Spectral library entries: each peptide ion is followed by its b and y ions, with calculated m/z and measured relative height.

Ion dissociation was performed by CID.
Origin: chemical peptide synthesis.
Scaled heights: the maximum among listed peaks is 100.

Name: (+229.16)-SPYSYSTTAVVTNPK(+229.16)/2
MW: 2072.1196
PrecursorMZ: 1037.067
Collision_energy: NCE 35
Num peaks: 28
317.202 8 b1
376.276 14 y1
473.328 100 y2
577.318 11 b3
587.371 20 y3
664.350 16 b4
688.419 45 y4
787.488 51 y5
827.414 20 b5
878.970 4 y14++
886.556 31 y6
914.446 16 b6
957.593 24 y7
1015.493 26 b7
1058.641 13 y8
1116.541 21 b8
1159.688 18 y9
1187.578 35 b9
1246.720 26 y10
1286.647 61 b10
1385.715 41 b11
1409.784 10 y11
1486.763 18 b12
1496.816 9 y12
1600.806 31 b13
1659.879 2 y13
1697.858 2 b14
1756.932 20 y14

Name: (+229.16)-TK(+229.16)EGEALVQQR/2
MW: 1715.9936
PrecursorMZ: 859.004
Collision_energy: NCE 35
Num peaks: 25
303.178 5 y2
331.218 5 b1
431.236 15 y3
502.295 10 b5++
530.305 21 y4
537.813 23 b6++
594.355 51 b7++
643.389 51 y5
688.476 36 b2
693.899 23 y10++
707.919 44 b9++
714.426 100 y6
771.948 72 b10++
817.518 100 b3
843.468 23 y7
874.540 10 b4
900.490 100 y8
1003.582 90 b5
1029.532 31 y9
1074.620 23 b6
1187.704 41 b7
1286.772 62 b8
1386.790 21 y10
1414.831 23 b9
1542.889 64 b10

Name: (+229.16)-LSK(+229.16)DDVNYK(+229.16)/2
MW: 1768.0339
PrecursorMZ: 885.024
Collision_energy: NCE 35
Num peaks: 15
376.276 31 y1
539.339 15 y2
558.837 8 b6++
653.382 15 y3
697.390 8 b8++
713.901 15 y8++
752.450 69 y4
787.544 23 b3
867.477 100 y5
902.571 23 b4
982.504 8 y6
1017.598 46 b5
1116.667 8 b6
1393.773 15 b8
1426.794 8 y8

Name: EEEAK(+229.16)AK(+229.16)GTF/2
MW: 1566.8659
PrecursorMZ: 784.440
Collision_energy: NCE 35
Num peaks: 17
376.729 2 y5++
459.172 2 b4
555.358 17 y6++
590.876 96 y7++
622.866 62 b7++
651.377 26 b8++
655.398 86 y8++
681.413 22 y4
701.901 57 b9++
719.919 100 y9++
752.450 72 y5
816.430 22 b5
887.467 15 b6
1109.708 6 y6
1180.745 3 y7
1244.725 3 b7
1301.747 1 b8

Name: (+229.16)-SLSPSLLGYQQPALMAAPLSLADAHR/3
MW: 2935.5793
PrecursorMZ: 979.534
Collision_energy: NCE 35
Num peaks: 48
312.178 2 y2
317.202 1 b1
383.215 22 y3
385.201 3 y7++
430.286 9 b2
490.270 11 y9++
498.242 6 y4
517.318 25 b3
561.307 5 y11++
569.279 11 y5
614.371 5 b4
626.827 4 y12++
682.363 10 y6
683.369 17 y13++
701.403 15 b5
718.888 3 y14++
767.414 28 y15++
769.395 17 y7
814.487 39 b6
831.443 9 y16++
882.479 16 y8
895.473 7 y17++
927.571 70 b7
984.593 30 b8
1005.515 9 y19++
1050.569 66 y10
1062.057 4 y20++
1118.599 5 y21++
1121.606 63 y11
1147.656 47 b9
1162.115 8 y22++
1252.647 45 y12
1254.157 34 y24++
1275.715 42 b10
1310.699 3 y25++
1365.731 14 y13
1381.741 17 b25++
1403.773 100 b11
1436.768 7 y14
1500.826 2 b12
1533.821 61 y15
1571.863 7 b13
1661.879 5 y16
1684.947 5 b14
1789.938 2 y17
1815.988 3 b15
1887.025 5 b16
1958.062 8 b17